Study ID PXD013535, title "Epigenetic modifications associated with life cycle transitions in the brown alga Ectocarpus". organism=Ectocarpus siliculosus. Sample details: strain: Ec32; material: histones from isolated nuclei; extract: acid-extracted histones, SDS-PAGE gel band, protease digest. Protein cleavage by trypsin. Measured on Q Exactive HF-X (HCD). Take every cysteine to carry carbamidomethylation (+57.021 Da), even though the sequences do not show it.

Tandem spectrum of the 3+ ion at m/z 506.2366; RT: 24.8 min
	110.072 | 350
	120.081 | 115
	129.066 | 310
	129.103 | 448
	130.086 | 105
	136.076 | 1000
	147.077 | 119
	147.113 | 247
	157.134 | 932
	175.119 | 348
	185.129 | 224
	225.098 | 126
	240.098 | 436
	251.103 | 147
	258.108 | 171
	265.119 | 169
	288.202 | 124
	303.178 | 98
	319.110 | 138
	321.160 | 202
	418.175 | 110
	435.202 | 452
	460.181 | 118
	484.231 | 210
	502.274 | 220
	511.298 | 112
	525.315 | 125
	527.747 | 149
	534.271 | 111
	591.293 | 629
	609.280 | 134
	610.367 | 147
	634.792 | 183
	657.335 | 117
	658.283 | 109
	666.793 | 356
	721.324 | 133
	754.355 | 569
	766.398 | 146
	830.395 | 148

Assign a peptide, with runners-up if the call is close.
ALDYSHSNGIM(ox)HR
Posterior probability: 0.99
Next best: none in contention

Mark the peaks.
175.12 -> y1, 830.40 -> y7, 484.23 -> y8^2, 527.75 -> y9^2, 609.28 -> y10^2, 666.79 -> y11^2, 185.13 -> b2, 766.40 -> y7-CH4SO, 634.79 -> y11-CH4SO^2, 658.28 -> y11-NH3^2, 157.13 -> a2, 110.07 -> Imm-H, 136.08 -> Imm-Y

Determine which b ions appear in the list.
b2.

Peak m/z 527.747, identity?
m/z 527.747 is y9^2: the last 9 residues (SHSNGIMHR), charge 2+.

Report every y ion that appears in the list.
y1, y7, y8, y9, y10 and y11.